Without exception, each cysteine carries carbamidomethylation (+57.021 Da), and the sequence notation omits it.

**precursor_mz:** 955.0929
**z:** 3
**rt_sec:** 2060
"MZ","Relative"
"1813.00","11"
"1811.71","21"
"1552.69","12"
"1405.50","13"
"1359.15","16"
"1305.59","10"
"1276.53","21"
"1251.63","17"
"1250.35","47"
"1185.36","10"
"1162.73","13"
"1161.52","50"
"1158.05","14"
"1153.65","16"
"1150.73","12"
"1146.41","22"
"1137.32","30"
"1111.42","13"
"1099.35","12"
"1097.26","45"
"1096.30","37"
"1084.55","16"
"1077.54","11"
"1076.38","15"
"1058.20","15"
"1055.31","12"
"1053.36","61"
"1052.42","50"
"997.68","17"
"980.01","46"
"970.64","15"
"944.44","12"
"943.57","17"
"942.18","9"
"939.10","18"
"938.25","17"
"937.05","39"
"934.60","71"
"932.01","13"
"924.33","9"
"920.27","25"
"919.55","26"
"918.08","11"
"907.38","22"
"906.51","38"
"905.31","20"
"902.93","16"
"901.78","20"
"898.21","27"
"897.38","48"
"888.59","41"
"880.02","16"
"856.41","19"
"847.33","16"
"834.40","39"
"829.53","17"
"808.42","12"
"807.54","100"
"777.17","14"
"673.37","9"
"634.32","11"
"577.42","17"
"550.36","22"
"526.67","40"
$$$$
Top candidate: EAGESVVSFGTGEPDFTTPEYICDGAK - good, 90%
Theoretical neutral mass: 2862.2542 Da | Precursor error: +0.9 ppm | Bonds covered: 7 of 26 | Precursor neutral mass: 2862.257 Da
Identified fragments:
- y14++, 807.54
- y19++, 1053.36
- y9, 1052.42
- b18-H2O++, 897.38
- b13, 1250.35
- y9++, 526.67
- b18++ or b9, 906.51
- y20++, 1096.30
- y5, 550.36
- y21++, 1146.41
- b18, 1811.71
- y10++, 577.42
- y10, 1153.65

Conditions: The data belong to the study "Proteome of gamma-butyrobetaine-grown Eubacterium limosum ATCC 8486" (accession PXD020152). The specimen is from Eubacterium limosum. Proteins were proteolysed with trypsin. Spectra were acquired on Orbitrap Fusion. Fragment masses are of low resolution, good to about 0.5 m/z.